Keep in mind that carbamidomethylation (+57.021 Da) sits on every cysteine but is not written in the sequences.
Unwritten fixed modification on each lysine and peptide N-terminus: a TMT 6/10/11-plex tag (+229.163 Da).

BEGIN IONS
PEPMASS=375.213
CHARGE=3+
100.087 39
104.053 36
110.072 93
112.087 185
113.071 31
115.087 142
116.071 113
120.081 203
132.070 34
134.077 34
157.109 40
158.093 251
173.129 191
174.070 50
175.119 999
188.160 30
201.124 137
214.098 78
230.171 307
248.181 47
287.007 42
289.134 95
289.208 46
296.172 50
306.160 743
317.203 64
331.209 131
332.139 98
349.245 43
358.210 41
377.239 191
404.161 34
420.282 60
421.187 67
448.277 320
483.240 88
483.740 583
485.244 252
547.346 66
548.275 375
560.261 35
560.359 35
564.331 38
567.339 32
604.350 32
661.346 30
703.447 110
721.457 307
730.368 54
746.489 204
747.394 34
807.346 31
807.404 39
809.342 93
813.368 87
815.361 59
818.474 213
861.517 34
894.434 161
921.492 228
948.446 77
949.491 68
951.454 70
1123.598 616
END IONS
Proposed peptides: {"FAVRDMR": "very high"}
Bond coverage: 6 of 6 | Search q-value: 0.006 | Residues whose order the peaks leave open: none
Peak assignments:
ion	m/z
imm. M	104.053
imm. R-NH3	112.087
imm. F	120.081
y1-H2O	157.109
y1-NH3	158.093
y1	175.119
whole tag	230.171
y2-NH3	289.134
y2	306.160
a1	349.245
b1	377.239
y3-NH3	404.161
a2	420.282
y3	421.187
b2	448.277
b3	547.346
y4-NH3	560.261
b4	703.447
y6-NH3	730.368
y6	747.394
b5	818.474

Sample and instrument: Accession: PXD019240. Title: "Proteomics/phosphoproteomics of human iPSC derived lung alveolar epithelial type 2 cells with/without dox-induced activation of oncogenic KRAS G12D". In terms of species, the sample is from Homo sapiens. The sample: strain: iPSC line with NKX2-1 GFP and SFTPC tdTomato reporters; material: iPSC-derived alveolar epithelial type 2 cells; genotype: doxycycline-inducible KRAS G12D in AAVS1; extract: whole proteome; tmt mix: doxycycline vs vehicle. The protein sample was treated with trypsin for digestion. Run on Q Exactive HF-X. Peaks come from MaxQuant's processed lists, in which most multiply charged fragments are given as 1+.